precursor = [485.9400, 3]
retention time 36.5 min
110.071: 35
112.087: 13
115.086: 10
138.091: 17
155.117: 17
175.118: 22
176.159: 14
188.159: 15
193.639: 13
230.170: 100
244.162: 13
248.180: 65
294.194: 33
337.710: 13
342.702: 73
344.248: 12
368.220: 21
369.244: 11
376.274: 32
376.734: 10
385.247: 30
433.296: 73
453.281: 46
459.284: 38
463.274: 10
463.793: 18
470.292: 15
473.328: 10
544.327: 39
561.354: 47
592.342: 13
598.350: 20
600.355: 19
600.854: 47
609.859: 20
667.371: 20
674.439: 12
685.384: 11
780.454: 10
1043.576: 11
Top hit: (+229.16)-RTQS(+79.97)IQGK(+229.16)
Reliability: confident
Elemental formula: C53[13C]8H109N16[15N]2O20P
Calculated monoisotopic mass: 1454.8012 Da
Mass error: -2.1 ppm
Neutral mass: 1454.798 Da
Annotation:
230.170	tag ion
342.702	b4-H3PO4^2+
433.296	y2
561.354	y3
453.281	precursor-H3PO4^3+
544.327	y3-NH3
376.274	y1
598.350	b3-NH3
470.292	b2-NH3
244.162	b2^2+
112.087	imm(R-NH3)
193.639	b1^2+
674.439	y4
463.274	b6-H3PO4^2+

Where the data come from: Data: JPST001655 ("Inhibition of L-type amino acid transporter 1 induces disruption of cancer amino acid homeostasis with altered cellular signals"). The origin of the sample is Homo sapiens. Proteolysis: trypsin. The peptides were measured on Q Exactive.